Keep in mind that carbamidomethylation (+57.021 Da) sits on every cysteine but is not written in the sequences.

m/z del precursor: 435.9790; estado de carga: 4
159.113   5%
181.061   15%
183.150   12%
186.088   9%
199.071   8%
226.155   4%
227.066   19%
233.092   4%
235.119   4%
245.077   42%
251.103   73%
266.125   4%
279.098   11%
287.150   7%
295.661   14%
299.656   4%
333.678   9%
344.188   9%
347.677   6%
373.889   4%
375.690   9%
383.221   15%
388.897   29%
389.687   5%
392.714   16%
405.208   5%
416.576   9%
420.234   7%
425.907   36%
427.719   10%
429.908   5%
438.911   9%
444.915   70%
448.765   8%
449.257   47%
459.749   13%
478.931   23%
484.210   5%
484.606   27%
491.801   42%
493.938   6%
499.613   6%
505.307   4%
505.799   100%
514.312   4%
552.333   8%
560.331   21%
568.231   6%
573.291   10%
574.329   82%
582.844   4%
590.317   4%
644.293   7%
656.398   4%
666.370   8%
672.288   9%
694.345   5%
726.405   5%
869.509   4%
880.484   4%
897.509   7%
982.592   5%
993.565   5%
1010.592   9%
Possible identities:
1. RRYNPPIIHQGFQD (secure, 99%)
Mods: none; Formula: C78H117N25O21; Precursor error: +0.8 ppm; Explained intensity: 52%; Bond coverage: 9 of 13; Organism: Mus musculus; Residues whose order the peaks leave open: R1-N4, Q13-D14
Assigned peaks:
| m/z | ion |
|---|---|
| 590.32 | b4 |
| 295.66 | b4^2 |
| 344.19 | b5^2 |
| 392.71 | b6^2 |
| 897.51 | b7 |
| 449.26 | b7^2 |
| 1010.59 | b8 |
| 505.80 | b8^2 |
| 574.33 | b9^2 |
| 383.22 | b9^3 |
| 425.91 | b10^3 |
| 444.92 | b11^3 |
| 493.94 | b12^3 |
| 245.08 | y2-NH3 |
| 573.29 | b4-NH3 |
| 287.15 | b4-NH3^2 |
| 880.48 | b7-NH3 |
| 993.57 | b8-NH3 |
| 869.51 | a7 |
| 982.59 | a8 |
| 186.09 | int QG |
| 266.13 | int HQ |

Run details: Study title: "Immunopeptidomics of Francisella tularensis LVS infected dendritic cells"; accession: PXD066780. Peptides analyzed as is, no protease digest. Acquisition was done on Q Exactive.